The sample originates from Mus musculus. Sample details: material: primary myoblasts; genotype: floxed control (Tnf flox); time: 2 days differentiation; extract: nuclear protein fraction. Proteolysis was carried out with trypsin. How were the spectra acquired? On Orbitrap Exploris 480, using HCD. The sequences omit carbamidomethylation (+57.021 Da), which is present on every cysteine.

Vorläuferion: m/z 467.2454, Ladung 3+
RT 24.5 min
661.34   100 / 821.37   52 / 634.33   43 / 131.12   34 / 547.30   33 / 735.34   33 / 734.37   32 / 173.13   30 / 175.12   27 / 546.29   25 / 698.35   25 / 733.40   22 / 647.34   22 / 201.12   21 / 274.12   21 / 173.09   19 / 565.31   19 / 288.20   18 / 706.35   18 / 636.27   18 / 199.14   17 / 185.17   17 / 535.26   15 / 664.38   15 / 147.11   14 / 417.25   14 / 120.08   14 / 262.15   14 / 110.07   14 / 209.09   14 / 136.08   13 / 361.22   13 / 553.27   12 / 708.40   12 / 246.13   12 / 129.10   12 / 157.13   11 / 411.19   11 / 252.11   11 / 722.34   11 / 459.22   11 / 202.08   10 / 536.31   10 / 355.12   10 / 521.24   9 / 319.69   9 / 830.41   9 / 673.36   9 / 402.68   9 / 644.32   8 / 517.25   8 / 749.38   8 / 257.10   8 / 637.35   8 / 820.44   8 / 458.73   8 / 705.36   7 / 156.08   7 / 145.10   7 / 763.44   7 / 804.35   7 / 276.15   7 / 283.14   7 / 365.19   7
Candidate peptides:
* GGHLSTLSTEEIR | confident, 99%
Modifications: none | Formula: C58H98N18O22 | Theoretical neutral mass: 1398.7103 Da | Error: +2.9 ppm | Backbone bonds with an ion: 9 of 12 | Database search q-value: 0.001 | Source protein: Biorientation of chromosomes in cell division protein 1-like 1 (Bod1l, E9Q6J5) | Observed mass: 1398.714 Da | Order not fixed by the main ion series: G1-H3, S5-T6
Peak labels:
ion	m/z
y1	175.12
y2	288.20
y3	417.25
y4	546.29
y5	647.34
y6	734.37
b3	252.11
b4	365.19
b6	553.27
y11-H2O²⁺	634.33
b6-H2O	535.26
imm(H)	110.07
Apparently also in the isolation window: LCNWVSR/2 at m/z 467.73, with y2 262.15, b2 274.12, y3 361.22, y4 547.30, y5 661.34, y6 821.37